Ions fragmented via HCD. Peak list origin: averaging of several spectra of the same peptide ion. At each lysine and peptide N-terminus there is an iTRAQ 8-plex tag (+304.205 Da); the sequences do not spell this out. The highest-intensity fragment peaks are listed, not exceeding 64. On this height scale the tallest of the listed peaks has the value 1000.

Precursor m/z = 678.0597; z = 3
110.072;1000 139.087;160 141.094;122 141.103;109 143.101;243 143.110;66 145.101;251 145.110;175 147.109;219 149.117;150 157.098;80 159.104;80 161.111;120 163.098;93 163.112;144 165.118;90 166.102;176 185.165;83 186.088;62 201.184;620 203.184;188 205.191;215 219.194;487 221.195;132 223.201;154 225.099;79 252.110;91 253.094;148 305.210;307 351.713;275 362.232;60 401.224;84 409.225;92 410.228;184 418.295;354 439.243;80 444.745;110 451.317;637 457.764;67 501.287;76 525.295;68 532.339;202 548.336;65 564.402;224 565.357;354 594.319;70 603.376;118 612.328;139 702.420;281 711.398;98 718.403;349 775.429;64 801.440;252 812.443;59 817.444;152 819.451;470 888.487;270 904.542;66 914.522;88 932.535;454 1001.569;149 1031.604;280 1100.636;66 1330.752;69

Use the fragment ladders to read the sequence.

Precursor record: m/z 678.0597 | charge 3+ | neutral mass 2031.157 Da.

y ions, from the C-terminus, starting at water plus a proton (19.018):
y1 451.317: +432.299 = K(+304.21)
y2 565.357: +114.040 = N
y3 702.420: +137.063 = H
y4 817.444: +115.024 = D
y5 888.487: +71.043 = A
y6 1001.569: +113.082 = L/I
y7 1100.636: +99.067 = V
Delta (MH+ - last y): 931.53 = a gap (residues unknown)

b series, N-terminal end first, starting from the mass of a proton (1.007):
b1 418.295: +417.288 = L/I with the terminal +304.21
b2 532.339: +114.044 = N
b3 603.376: +71.037 = A
b4 718.403: +115.027 = D
b5 819.451: +101.048 = T
b6 932.535: +113.084 = L/I
b7 1031.604: +99.069 = V
b? 1330.752: +299.148 = a gap, perhaps L/I + W
From the last b ion to the whole peptide (MH+, less water): 683.40 = a gap (residues unknown)

This spectrum was matched to LNADTLVIADHNK, which has a computed mass of 2031.157 Da. The mass differences alone cannot distinguish L from I.

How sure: confident, 99%
Annotation: y1 at 451.317, y2 at 565.357, y3 at 702.420, y3++ at 351.713, y4 at 817.444, y4++ at 409.225, y5 at 888.487, y5++ at 444.745, y6 at 1001.569, y6++ at 501.287, y7 at 1100.636, b1 at 418.295, b2 at 532.339, b3 at 603.376, b4 at 718.403, b5 at 819.451, b6 at 932.535, b7 at 1031.604, b10 at 1330.752, y2-NH3 at 548.336, b5-H2O at 801.440, b6-H2O at 914.522, a6 at 904.542, internal NA at 186.088, internal DH-CO at 225.099, internal HN at 252.110, internal DH at 253.094, imm(H) at 110.072, whole tag at 305.210